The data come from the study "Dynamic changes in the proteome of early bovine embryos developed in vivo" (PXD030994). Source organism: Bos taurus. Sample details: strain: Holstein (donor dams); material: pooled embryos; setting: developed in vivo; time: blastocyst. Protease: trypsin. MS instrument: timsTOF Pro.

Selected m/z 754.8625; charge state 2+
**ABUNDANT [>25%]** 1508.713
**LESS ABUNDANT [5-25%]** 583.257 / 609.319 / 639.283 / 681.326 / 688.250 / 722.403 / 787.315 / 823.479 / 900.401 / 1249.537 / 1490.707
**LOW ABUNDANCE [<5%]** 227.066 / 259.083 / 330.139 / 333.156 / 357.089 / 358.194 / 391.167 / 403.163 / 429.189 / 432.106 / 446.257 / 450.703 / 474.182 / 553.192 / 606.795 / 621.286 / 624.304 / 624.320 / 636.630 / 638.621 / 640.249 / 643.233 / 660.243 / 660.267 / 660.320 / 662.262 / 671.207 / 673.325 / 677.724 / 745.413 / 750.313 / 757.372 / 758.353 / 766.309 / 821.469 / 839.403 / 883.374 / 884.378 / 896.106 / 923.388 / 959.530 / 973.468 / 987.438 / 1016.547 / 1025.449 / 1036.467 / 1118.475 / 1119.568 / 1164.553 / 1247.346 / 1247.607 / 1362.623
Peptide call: FNECGHVLYADIK
Conf.: 0.99
Also possible: none
Modified residues: none
Elemental formula: C68H101N17O20S
Calculated monoisotopic mass: 1507.7129 Da
Error: -1.7 ppm
Measured neutral mass: 1507.710 Da
Order not shown by the fragments: C4-H6, A10-D11
Annotation:
- y3-NH3, 358.19
- b3, 391.17
- y4, 446.26
- b8++, 450.70
- y5, 609.32
- y11++, 624.30
- y12++, 681.33
- b6, 688.25
- y6, 722.40
- b7, 787.32
- y7, 821.47
- b8-NH3, 883.37
- b8-NH3 isotope, 884.38
- b8, 900.40
- y11, 1247.61
- b11, 1249.54
- b12, 1362.62
- precursor, 1508.71